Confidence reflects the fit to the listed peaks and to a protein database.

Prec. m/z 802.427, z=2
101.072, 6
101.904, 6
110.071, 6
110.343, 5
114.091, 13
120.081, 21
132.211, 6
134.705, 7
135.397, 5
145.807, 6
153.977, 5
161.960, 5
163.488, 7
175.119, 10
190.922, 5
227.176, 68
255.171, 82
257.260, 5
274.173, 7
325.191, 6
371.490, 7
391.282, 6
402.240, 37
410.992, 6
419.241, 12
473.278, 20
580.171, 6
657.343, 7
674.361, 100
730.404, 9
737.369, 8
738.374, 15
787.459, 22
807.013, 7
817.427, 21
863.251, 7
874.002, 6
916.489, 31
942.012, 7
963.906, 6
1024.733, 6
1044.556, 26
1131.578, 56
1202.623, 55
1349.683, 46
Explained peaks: 175.119 y1+, 419.241 y3+, 674.361 y6+, 787.459 y7+, 916.489 y8+, 1044.556 y9+, 1131.578 y10+, 1202.623 y11+, 1349.683 y12+, 255.171 b2+, 402.240 b3+, 473.278 b4+, 657.343 y6-NH3+, 114.091 a1+, 227.176 a2+, 101.072 imm. Q, 120.081 imm. F
Best hit: (ac)-VLFASQEIPASPFR, 0.99
PTMs: acetylation on the N-terminus; Theoretical neutral mass: 1602.8406 Da; Backbone bonds with an ion: 9 of 13; Protein match: Filamin-B (FLNB, O75369); Position in protein: 823-836; Observed mass: 1602.839 Da; Stretches of unproven order: V1-L2, P9-S11, P12-F13

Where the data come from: The sample derives from Homo sapiens. Peptides were produced with trypsin as the protease. Peptides were fragmented with HCD.